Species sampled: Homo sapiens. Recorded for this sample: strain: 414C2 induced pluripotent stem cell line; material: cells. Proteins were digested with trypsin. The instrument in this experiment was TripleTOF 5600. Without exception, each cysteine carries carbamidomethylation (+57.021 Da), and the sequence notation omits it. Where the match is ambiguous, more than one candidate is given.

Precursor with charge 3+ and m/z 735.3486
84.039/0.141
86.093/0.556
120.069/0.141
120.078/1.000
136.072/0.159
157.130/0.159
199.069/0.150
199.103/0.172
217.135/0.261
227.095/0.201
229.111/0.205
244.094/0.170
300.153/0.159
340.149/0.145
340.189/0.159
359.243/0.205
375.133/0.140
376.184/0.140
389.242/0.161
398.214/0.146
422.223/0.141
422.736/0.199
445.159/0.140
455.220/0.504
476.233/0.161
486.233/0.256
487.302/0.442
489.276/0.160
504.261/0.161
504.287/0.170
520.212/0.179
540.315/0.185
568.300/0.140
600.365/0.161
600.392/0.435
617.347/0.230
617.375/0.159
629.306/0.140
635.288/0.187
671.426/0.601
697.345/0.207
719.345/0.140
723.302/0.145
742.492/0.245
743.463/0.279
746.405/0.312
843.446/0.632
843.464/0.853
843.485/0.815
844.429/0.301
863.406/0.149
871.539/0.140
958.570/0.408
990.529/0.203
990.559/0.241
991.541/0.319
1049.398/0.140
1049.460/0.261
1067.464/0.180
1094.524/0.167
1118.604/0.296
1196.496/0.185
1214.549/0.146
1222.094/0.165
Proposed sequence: IMQDFESDTFFPEIDLEK (90%)
Molecular formula: C100H146N20O34S
Theoretical neutral mass: 2203.0031 Da
Backbone bonds with an ion: 7 of 17
Measured neutral mass: 2203.024 Da
Residues whose order the peaks leave open: I1-F5, E6-F10, L16-K18
Marked peaks:
84.039/0.141 [unassigned]
86.093/0.556 [unassigned]
120.069/0.141 [unassigned]
120.078/1.000 [unassigned]
136.072/0.159 [unassigned]
157.130/0.159 [unassigned]
199.069/0.150 [unassigned]
199.103/0.172 [unassigned]
217.135/0.261 [a2]
227.095/0.201 [unassigned]
229.111/0.205 [unassigned]
244.094/0.170 [unassigned]
300.153/0.159 [unassigned]
340.149/0.145 [unassigned]
340.189/0.159 [unassigned]
359.243/0.205 [unassigned]
375.133/0.140 [unassigned]
376.184/0.140 [unassigned]
389.242/0.161 [y3]
398.214/0.146 [unassigned]
422.223/0.141 [y7^2]
422.736/0.199 [unassigned]
445.159/0.140 [unassigned]
455.220/0.504 [unassigned]
476.233/0.161 [unassigned]
486.233/0.256 [unassigned]
487.302/0.442 [unassigned]
489.276/0.160 [unassigned]
504.261/0.161 [y4]
504.287/0.170 [unassigned]
520.212/0.179 [unassigned]
540.315/0.185 [unassigned]
568.300/0.140 [unassigned]
600.365/0.161 [unassigned]
600.392/0.435 [unassigned]
617.347/0.230 [y5]
617.375/0.159 [unassigned]
629.306/0.140 [unassigned]
635.288/0.187 [b5]
671.426/0.601 [unassigned]
697.345/0.207 [unassigned]
719.345/0.140 [unassigned]
723.302/0.145 [unassigned]
742.492/0.245 [unassigned]
743.463/0.279 [unassigned]
746.405/0.312 [y6]
843.446/0.632 [y7]
843.464/0.853 [unassigned]
843.485/0.815 [unassigned]
844.429/0.301 [unassigned]
863.406/0.149 [unassigned]
871.539/0.140 [unassigned]
958.570/0.408 [unassigned]
990.529/0.203 [y8]
990.559/0.241 [unassigned]
991.541/0.319 [unassigned]
1049.398/0.140 [unassigned]
1049.460/0.261 [unassigned]
1067.464/0.180 [unassigned]
1094.524/0.167 [unassigned]
1118.604/0.296 [unassigned]
1196.496/0.185 [b10-H2O]
1214.549/0.146 [unassigned]
1222.094/0.165 [unassigned]